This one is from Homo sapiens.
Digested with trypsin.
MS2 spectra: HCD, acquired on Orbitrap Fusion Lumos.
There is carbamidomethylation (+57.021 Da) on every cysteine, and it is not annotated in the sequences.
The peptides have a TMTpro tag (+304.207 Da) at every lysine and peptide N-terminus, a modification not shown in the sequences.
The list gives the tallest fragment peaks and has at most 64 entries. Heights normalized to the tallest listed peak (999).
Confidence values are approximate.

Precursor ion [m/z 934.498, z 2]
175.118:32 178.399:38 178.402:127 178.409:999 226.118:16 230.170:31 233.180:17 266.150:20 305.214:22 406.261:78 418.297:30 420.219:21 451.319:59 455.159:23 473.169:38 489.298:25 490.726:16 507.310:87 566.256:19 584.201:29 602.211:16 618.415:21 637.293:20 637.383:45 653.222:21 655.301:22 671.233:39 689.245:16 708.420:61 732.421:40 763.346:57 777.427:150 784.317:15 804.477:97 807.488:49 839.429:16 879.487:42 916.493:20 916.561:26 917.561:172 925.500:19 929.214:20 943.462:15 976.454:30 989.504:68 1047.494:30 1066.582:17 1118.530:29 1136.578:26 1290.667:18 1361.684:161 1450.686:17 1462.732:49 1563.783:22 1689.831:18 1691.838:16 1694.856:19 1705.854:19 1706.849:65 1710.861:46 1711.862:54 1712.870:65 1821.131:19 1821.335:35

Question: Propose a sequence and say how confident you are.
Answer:
#1 TTPQFPDMILSASR (confidence 99%)

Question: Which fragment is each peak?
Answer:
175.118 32 y1
178.399 38 unassigned
178.402 127 unassigned
178.409 999 unassigned
226.118 16 unassigned
230.170 31 unassigned
233.180 17 unassigned
266.150 20 unassigned
305.214 22 intact tag
406.261 78 b1
418.297 30 unassigned
420.219 21 y4
451.319 59 unassigned
455.159 23 unassigned
473.169 38 unassigned
489.298 25 b2-H2O
490.726 16 unassigned
507.310 87 b2
566.256 19 unassigned
584.201 29 unassigned
602.211 16 unassigned
618.415 21 unassigned
637.293 20 unassigned
637.383 45 unassigned
653.222 21 unassigned
655.301 22 unassigned
671.233 39 unassigned
689.245 16 unassigned
708.420 61 unassigned
732.421 40 b4
763.346 57 unassigned
777.427 150 y7
784.317 15 unassigned
804.477 97 unassigned
807.488 49 unassigned
839.429 16 unassigned
879.487 42 b5
916.493 20 unassigned
916.561 26 unassigned
917.561 172 unassigned
925.500 19 precursor-H2O²⁺
929.214 20 unassigned
943.462 15 unassigned
976.454 30 unassigned
989.504 68 y9
1047.494 30 unassigned
1066.582 17 unassigned
1118.530 29 unassigned
1136.578 26 y10
1290.667 18 unassigned
1361.684 161 y12
1450.686 17 unassigned
1462.732 49 y13
1563.783 22 unassigned
1689.831 18 unassigned
1691.838 16 unassigned
1694.856 19 unassigned
1705.854 19 unassigned
1706.849 65 unassigned
1710.861 46 unassigned
1711.862 54 unassigned
1712.870 65 unassigned
1821.131 19 unassigned
1821.335 35 unassigned

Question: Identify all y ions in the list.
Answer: y1, y4, y7, y9, y10, y12 and y13.